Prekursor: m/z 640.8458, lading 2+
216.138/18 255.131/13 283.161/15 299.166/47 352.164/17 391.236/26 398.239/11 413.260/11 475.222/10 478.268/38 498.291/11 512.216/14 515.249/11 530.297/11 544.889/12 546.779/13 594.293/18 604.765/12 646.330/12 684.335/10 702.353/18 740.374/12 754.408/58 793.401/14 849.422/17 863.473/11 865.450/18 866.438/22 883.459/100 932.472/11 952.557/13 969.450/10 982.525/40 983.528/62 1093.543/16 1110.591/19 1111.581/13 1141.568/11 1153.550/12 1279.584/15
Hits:
  GIQVEIYSFPK: high, 99%
Modified residues: none
Elemental formula: C61H93N13O17
Cleavages seen: 6 of 10
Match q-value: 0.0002
Taxon: Homo sapiens
Neutral mass: 1279.677 Da
Residues whose order the peaks leave open: G1-I2, I6-Y7, F9-K11
Fragment assignments:
y7: 883.459
y6: 754.408
b3: 299.166
y8: 982.525
y4: 478.268
y3: 391.236
y7-NH3: 866.438
y9: 1110.591
y7-H2O: 865.450
y9-NH3: 1093.543
b4: 398.239

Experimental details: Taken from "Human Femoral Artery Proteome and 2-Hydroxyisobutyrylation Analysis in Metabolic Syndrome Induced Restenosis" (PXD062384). The sample originates from Homo sapiens. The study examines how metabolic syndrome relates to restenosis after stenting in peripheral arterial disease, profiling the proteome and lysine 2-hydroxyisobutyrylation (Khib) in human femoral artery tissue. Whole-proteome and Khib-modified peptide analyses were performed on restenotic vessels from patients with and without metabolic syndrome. Protease used: trypsin. The data come from timsTOF Pro. Peaks come from MaxQuant's processed lists, in which most multiply charged fragments are given as 1+.